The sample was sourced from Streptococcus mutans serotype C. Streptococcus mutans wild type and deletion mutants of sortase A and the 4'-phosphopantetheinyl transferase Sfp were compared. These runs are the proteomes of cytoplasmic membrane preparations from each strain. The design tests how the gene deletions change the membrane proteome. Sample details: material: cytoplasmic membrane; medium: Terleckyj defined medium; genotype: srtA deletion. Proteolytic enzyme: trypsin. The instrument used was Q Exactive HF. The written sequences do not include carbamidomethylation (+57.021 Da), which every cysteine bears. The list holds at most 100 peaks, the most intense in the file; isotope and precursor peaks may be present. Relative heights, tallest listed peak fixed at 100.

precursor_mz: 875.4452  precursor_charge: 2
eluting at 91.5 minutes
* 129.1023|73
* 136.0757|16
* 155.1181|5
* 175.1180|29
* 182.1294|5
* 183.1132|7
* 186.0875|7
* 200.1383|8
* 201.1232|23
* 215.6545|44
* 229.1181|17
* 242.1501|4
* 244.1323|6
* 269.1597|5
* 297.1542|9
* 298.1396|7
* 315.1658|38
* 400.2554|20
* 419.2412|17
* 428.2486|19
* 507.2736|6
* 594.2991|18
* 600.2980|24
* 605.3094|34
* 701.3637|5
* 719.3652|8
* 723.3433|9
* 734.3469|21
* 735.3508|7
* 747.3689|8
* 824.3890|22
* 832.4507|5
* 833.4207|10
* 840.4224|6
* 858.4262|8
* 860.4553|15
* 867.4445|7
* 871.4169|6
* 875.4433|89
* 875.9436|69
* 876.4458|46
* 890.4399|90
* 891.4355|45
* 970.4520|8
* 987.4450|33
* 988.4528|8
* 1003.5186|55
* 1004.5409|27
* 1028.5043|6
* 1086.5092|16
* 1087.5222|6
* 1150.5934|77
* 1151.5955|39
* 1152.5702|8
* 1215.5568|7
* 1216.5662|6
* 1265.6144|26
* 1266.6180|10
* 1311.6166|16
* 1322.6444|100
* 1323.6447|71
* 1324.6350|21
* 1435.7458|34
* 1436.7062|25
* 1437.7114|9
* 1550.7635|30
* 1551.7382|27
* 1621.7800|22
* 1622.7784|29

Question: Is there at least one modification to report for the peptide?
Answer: None to report.

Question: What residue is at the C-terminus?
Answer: R, that is, arginine.

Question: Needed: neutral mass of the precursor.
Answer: The expression (m/z − 1.00728) × 2 evaluates to 1748.876 Da.

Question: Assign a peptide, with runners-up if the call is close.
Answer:
1. KADIGDFLGVEGEIMR (0.99)

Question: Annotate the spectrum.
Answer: 175.1180 [y1]; 182.1294 [b2-H2O]; 183.1132 [b2-NH3]; 200.1383 [b2]; 201.1232 [internal DI-CO]; 229.1181 [internal DI]; 297.1542 [b3-H2O]; 298.1396 [b3-NH3]; 315.1658 [b3]; 400.2554 [a4]; 419.2412 [y3]; 428.2486 [b4]; 600.2980 [b6]; 605.3094 [y5]; 734.3469 [y6]; 735.3508 [y6 iso1]; 747.3689 [b7]; 832.4507 [a8]; 833.4207 [y7]; 860.4553 [b8]; 875.4433 [precursor²⁺]; 875.9436 [precursor²⁺ iso1]; 876.4458 [precursor²⁺ iso2]; 890.4399 [y8]; 891.4355 [y8 iso1]; 1003.5186 [y9]; 1150.5934 [y10]; 1151.5955 [y10 iso1]; 1265.6144 [y11]; 1266.6180 [y11 iso1]; 1322.6444 [y12]; 1323.6447 [y12 iso1]; 1435.7458 [y13]; 1550.7635 [y14]; 1621.7800 [y15]; 1622.7784 [y15 iso1]

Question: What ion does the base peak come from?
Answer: m/z 1322.6444 represents y12, namely the last 12 residues (GDFLGVEGEIMR), charge 1+.

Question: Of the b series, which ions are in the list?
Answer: b2, b3, b4, b6, b7 and b8.

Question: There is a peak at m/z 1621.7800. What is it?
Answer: Assignment for m/z 1621.7800: y15, i.e. the last 15 residues (ADIGDFLGVEGEIMR), charge 1+.